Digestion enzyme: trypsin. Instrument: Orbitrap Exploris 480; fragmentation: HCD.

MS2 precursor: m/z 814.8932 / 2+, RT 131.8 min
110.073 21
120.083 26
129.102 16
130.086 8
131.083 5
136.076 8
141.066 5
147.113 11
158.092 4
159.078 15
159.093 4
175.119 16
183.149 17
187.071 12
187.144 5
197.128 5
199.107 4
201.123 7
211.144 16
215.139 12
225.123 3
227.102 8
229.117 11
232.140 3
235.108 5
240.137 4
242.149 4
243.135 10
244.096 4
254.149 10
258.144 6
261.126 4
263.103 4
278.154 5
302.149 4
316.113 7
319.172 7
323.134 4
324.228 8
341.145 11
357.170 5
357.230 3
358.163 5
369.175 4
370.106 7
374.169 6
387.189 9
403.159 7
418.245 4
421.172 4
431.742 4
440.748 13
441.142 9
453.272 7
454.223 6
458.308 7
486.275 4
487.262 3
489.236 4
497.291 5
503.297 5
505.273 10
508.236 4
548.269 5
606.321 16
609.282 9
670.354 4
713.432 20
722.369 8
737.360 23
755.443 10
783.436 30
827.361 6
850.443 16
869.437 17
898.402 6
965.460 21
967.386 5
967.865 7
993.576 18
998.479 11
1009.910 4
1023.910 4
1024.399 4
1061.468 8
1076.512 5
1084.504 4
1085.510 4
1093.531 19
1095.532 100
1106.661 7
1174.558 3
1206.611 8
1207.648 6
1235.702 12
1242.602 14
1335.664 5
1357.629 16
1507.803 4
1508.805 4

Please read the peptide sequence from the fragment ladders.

Precursor (2+) at m/z 814.8932: neutral mass 1627.772 Da.

The y series is read from the C-terminus and starts from water plus a proton (19.018):
y1 175.119: +156.101 = R
y(n) 508.236: +333.117 = a gap that could be M(+15.99) + W
y(n) 609.282: +101.046 = T
y(n) 722.369: +113.087 = L/I
y(n) 869.437: +147.068 = F
y(n) 998.479: +129.042 = E
y(n) 1095.532: +97.053 = P
y(n) 1242.602: +147.070 = F
y(n) 1357.629: +115.027 = D
Going from the last y ion to the whole peptide (MH+): 271.15 = an unassigned stretch

Series: b; read from: N-terminus; start: a proton (1.007):
b2 159.078: +158.071 = a gap that could be A + S, or G + T
b4 387.189: +228.111 = a gap that could be D + L/I, or E + V, or M + P

Across the two ladders, b 159.078 to the complement of y 1357.629: 113.08 = L/I

That gives {158.071}LDFPEFLT{333.117}R; these steps do not settle the rest. L stands for leucine or isoleucine, which have the same mass.

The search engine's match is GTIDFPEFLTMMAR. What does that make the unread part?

158.071: GT, 158.069 by calculation
333.117: MMA, 333.118 by calculation
Its calculated mass is 1627.774 Da, and the precursor gives 1627.772.

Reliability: firm
Marked peaks:
* 120.083 = imm F
* 131.083 = a2
* 141.066 = b2-H2O
* 158.092 = y1-NH3
* 159.078 = b2
* 175.119 = y1
* 254.149 = b3-H2O
* 369.175 = b4-H2O
* 374.169 = internal-FPE
* 387.189 = b4
* 508.236 = y4
* 548.269 = y9++
* 609.282 = y5
* 722.369 = y6
* 869.437 = y7
* 998.479 = y8
* 1095.532 = y9
* 1242.602 = y10
* 1357.629 = y11